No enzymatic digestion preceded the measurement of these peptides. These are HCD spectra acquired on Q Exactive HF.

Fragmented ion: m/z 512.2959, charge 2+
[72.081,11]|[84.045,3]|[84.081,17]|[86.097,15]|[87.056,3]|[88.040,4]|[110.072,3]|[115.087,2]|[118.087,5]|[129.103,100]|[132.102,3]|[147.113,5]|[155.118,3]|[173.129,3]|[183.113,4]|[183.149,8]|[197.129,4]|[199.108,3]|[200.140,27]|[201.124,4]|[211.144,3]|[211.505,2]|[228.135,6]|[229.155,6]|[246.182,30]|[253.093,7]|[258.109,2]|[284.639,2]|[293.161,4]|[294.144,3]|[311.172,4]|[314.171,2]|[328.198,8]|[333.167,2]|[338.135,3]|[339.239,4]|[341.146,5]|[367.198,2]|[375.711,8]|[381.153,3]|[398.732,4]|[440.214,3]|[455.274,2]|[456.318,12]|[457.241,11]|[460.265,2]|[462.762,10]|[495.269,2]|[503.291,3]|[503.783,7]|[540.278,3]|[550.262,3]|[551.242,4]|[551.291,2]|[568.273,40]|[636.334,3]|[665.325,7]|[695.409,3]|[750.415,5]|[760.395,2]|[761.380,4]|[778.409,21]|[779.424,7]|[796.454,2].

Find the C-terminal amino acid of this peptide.
Valine, i.e. V.

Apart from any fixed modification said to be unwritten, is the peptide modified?
No.

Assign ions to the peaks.
118.09 (y1) | 246.18 (y2) | 456.32 (y4) | 568.27 (b5) | 284.64 (b5++) | 665.33 (b6) | 333.17 (b6++) | 778.41 (b7) | 229.16 (y2-NH3) | 550.26 (b5-H2O) | 760.40 (b7-H2O) | 540.28 (a5) | 750.42 (a7) | 503.29 (precursor-H2O++) | 503.78 (precursor-NH3++) | 339.24 (internal PLK) | 72.08 (imm V) | 84.05 (imm E-H2O) | 84.08 (imm K-NH3) | 86.10 (imm L/I) | 110.07 (imm H)

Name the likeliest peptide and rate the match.
TESHIPLKV
Confidence: 95%

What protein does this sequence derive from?
Protocadherin gamma-A5 (PCDHGA5, Q9Y5G8), residues 434 to 442.

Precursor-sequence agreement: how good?
theoretical_mz=512.2953; error=+1.2 ppm.